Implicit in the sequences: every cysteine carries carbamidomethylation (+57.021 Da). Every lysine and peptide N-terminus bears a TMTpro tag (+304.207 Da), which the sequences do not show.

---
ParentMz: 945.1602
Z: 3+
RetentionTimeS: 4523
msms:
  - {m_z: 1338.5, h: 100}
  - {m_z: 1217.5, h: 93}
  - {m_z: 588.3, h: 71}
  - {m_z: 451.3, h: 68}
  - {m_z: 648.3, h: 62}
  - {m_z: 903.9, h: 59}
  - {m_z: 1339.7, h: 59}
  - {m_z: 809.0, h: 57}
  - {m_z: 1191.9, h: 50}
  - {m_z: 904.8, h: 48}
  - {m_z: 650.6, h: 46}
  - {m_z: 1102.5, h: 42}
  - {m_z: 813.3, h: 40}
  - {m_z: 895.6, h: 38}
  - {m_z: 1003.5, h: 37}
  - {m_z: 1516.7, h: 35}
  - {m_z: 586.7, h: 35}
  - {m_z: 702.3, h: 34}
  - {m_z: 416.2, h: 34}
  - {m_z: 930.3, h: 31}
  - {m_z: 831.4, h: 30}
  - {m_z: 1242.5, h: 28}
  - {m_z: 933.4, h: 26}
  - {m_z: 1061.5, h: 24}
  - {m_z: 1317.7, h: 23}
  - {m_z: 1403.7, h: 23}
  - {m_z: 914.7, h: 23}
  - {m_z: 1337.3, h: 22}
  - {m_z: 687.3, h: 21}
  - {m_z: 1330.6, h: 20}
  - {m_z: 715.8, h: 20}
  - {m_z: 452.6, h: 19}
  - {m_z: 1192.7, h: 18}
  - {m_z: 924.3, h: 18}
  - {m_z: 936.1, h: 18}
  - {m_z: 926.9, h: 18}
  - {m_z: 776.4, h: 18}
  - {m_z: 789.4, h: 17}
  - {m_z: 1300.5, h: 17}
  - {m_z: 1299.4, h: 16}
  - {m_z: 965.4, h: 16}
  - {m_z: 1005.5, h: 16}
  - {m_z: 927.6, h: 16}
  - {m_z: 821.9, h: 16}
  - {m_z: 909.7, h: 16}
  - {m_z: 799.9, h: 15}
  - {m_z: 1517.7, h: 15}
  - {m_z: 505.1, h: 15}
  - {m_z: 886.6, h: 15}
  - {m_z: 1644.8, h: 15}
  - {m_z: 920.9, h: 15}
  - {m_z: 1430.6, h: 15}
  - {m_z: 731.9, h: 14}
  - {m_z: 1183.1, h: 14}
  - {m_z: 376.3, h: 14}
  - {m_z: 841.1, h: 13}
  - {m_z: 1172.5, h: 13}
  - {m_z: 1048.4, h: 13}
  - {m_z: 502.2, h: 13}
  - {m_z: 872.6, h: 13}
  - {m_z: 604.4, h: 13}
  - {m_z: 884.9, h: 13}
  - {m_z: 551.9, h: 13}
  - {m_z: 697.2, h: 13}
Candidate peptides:
1) AEVNADVVDWIQQDDGSVHK: almost certain
Modified residues: only the fixed ones
Elemental formula: C111[13C]14H195N29[15N]4O41
Precursor error: +1.7 ppm
Matched intensity: 47%
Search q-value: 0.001
Source protein: Protein-glutamine gamma-glutamyltransferase 2 (TGM2, P21980)
Location: 395-414
Organism: Homo sapiens
Observed mass: 2832.459 Da
Specificity: one end was not made by the enzyme
Residues the ladder does not order: N4-A5, G16-S17
Annotated peaks: 376.3 = b1+ | 416.2 = y5++ | 451.3 = y1+ | 505.1 = b2+ | 551.9 = b8++ | 588.3 = y2+ | 604.4 = b3+ | 687.3 = y3+ | 702.3 = b10++ | 715.8 = y10++ | 789.4 = b5+ | 799.9 = y11-H2O++ | 809.0 = y11++ | 831.4 = y5+ | 965.4 = y14++ | 1003.5 = b7+ | 1061.5 = y7+ | 1102.5 = b8+ | 1172.5 = y8-NH3+ | 1183.1 = b19-H2O++ | 1191.9 = b19++ | 1217.5 = b9+ | 1300.5 = y9-NH3+ | 1317.7 = y9+ | 1403.7 = b10+ | 1430.6 = y10+ | 1516.7 = b11+ | 1517.7 = b11+ M+1 | 1644.8 = b12+

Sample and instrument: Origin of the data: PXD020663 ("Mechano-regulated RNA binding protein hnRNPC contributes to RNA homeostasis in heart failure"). Organism of origin: Homo sapiens. The protease used was trypsin. Spectra were recorded on Orbitrap Fusion Lumos using CID fragmentation. Fragment tolerance: 0.5 m/z.